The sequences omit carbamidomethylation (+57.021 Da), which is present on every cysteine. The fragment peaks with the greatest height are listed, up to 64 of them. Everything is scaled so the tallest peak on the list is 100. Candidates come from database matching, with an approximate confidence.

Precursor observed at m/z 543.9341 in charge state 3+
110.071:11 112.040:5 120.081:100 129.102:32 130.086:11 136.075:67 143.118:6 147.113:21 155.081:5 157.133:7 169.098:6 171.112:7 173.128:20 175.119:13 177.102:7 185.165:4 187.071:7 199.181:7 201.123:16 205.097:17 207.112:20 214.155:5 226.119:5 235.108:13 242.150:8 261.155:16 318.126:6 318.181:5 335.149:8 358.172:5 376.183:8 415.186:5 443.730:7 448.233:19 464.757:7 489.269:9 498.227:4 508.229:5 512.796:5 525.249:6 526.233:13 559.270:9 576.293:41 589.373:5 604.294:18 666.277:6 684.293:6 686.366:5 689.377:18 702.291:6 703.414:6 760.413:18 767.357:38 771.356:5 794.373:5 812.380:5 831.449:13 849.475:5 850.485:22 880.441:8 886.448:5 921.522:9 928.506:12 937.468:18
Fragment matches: y1+ (175.119), y2+ (335.149), y3+ (448.233), y4+ (576.293), y5+ (689.377), y6+ (760.413), y7+ (831.449), y8+ (928.506), y8++ (464.757), b2+ (187.071), b7+ (702.291), y2-NH3+ (318.126), y4-NH3+ (559.270)
Potential peptides:
1) [+42.0106]-SGPTTDTPAAIQICR: 99%
PTMs: acetylation on the N-terminus
Monoisotopic mass: 1628.7828 Da
Mass error: -1.4 ppm
Matched intensity: 21%
Bonds covered: 9 of 14
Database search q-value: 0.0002
Stretches of unproven order: S1-G2, P3-T7
Likely co-fragmented peptide: FGIYDIDNK (2+), giving y1+ (147.113), b2+ (205.097), y2+ (261.155), b3+ (318.181), y3+ (376.183), y4+ (489.269), y5+ (604.294), y6+ (767.357), y7+ (880.441), y8+ (937.468)

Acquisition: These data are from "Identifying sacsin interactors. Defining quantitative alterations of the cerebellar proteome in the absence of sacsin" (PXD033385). The study covers Homo sapiens and Mus musculus. Recorded for this sample: strain: C57BL/6; material: cerebellum; genotype: wild type; extract: whole tissue lysate (8 M urea); method: Orbitrap Exploris 480. Protein digestion was performed with trypsin. The method of fragmentation was HCD.